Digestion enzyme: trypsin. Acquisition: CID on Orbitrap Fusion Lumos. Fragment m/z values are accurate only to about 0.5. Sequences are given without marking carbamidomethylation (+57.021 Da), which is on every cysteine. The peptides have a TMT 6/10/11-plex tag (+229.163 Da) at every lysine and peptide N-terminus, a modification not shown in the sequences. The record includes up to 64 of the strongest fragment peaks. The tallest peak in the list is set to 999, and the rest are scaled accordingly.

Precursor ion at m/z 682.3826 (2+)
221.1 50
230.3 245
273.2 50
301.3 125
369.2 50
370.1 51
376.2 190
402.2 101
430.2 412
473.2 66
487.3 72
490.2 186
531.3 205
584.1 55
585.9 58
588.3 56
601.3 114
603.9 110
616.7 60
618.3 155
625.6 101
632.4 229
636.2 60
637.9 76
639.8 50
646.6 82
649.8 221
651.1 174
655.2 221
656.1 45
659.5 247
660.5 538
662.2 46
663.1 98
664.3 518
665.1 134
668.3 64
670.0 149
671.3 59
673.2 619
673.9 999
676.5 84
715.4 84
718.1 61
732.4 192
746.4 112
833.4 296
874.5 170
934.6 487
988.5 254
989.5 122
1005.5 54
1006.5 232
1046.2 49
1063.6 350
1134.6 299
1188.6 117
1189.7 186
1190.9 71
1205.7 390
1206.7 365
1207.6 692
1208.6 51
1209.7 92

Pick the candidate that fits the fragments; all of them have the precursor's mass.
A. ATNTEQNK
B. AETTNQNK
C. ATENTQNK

Answer: B

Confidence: confident
Fragment matches: 673.2 = precursor-H2O^2+ | 934.6 = y6 | 430.2 = b2 | 1063.6 = y7 | 833.4 = y5 | 988.5 = b7 | 632.4 = b4 | 531.3 = b3 | 732.4 = y4 | 376.2 = y1 | 490.2 = y2 | 874.5 = b6 | 618.3 = y3 | 301.3 = b1 | 989.5 = b7 iso1 | 601.3 = y3-NH3 | 746.4 = b5 | 402.2 = a2 | 715.4 = y4-NH3 | 473.2 = y2-NH3 | 273.2 = a1